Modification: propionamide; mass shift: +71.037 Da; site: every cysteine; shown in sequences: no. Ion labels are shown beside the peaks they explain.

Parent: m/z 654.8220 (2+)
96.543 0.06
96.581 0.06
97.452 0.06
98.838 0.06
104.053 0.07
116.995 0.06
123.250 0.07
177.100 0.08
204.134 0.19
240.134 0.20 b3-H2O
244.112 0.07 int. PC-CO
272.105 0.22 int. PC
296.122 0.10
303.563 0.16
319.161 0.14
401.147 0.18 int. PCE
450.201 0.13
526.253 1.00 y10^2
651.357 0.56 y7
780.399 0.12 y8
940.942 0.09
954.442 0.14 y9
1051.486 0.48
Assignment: ASVPCEPGGPAPR (confidence 90%)
Modified residues: only the fixed ones | Calculated mass: 1307.6292 Da | Error: +0.2 ppm | Matched intensity: 58% | Protein's organism: Bos taurus | Observed mass: 1307.629 Da

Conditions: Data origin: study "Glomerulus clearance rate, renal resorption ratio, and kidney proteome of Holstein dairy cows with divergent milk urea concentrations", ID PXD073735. The sample comes from Bos taurus. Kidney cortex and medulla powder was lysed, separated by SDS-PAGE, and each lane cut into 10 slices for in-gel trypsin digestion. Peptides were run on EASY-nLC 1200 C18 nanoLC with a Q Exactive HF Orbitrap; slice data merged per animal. Sample conditions: strain: German Holstein; material: kidney cortex and medulla; medium: total mixed ration, 15% crude protein. Enzymatic digestion was performed using trypsin. Source instrument: Q Exactive HF.